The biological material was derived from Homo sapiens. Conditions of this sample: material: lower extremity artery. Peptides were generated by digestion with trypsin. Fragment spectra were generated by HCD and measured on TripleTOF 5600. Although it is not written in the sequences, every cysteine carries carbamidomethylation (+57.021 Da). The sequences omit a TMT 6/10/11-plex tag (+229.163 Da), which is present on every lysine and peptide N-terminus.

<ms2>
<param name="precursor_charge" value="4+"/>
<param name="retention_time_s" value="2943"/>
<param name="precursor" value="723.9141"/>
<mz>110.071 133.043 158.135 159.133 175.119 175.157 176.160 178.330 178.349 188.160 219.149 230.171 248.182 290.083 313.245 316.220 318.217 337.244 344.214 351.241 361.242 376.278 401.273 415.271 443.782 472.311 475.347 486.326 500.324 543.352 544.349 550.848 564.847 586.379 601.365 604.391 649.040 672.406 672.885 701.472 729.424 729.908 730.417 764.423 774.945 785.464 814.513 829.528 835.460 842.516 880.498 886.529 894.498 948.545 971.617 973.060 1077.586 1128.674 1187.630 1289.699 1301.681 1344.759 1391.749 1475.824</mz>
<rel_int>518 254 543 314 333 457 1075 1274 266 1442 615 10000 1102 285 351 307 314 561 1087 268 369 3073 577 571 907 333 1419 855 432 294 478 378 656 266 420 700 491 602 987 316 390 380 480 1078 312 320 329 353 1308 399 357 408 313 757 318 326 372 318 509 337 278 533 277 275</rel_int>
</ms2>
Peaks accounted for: y_1 at 376.278, y_2 at 475.347, y_3 at 604.391, y_4 at 764.423, y_5 at 835.460, y_6 at 948.545, y_7 at 1077.586, y_9 2+ at 774.945, b_1 at 344.214, b_2 at 701.472, b_2 2+ at 351.241, b_3 at 829.528, b_3 2+ at 415.271, b_4 2+ at 443.782, b_5 2+ at 500.324, b_6 2+ at 564.847, b_8 at 1344.759, b_8 2+ at 672.885, b_9 2+ at 729.908, b_11 2+ at 973.060, b_11 3+ at 649.040, y_3-H2O at 586.379, a_1 at 316.220, int(KQG) at 543.352, imm C(cam) at 133.043, whole tag at 230.171, b_9 2+ isotope at 730.417
Interpretation: NKQGLETDNKELACEVK (99%)
Modifications: only the fixed ones | Mass error: +2.6 ppm | Bonds covered: 15 of 16 | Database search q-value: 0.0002 | Protein: Myosin-10 (MYH10, P35580) | Species: Homo sapiens